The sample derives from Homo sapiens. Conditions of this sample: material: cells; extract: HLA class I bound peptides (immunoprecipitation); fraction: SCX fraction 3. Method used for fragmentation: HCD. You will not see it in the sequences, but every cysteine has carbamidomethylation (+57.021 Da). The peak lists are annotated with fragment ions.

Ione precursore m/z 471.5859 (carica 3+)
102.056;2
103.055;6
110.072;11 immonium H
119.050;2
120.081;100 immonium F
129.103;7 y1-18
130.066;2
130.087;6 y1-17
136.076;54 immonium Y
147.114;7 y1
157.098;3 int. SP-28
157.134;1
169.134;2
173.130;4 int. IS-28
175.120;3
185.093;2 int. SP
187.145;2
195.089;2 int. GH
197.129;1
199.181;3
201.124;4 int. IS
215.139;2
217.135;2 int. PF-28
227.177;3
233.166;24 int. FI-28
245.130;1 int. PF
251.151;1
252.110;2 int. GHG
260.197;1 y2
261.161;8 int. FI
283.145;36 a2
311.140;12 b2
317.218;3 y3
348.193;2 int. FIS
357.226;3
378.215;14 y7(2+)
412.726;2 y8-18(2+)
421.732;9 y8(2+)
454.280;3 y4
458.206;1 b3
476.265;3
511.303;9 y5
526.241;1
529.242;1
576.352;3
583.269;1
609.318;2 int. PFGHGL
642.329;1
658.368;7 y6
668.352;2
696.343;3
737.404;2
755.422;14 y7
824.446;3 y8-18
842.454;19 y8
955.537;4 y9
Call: FYFISPFGHGLK
How sure: 99%
Modified residues: none
Formula: C72H97N15O15
Explained intensity: 88%
Source protein: Septin-2 (SEPTIN2, Q15019)
Position in protein: 150-161
Measured neutral mass: 1411.736 Da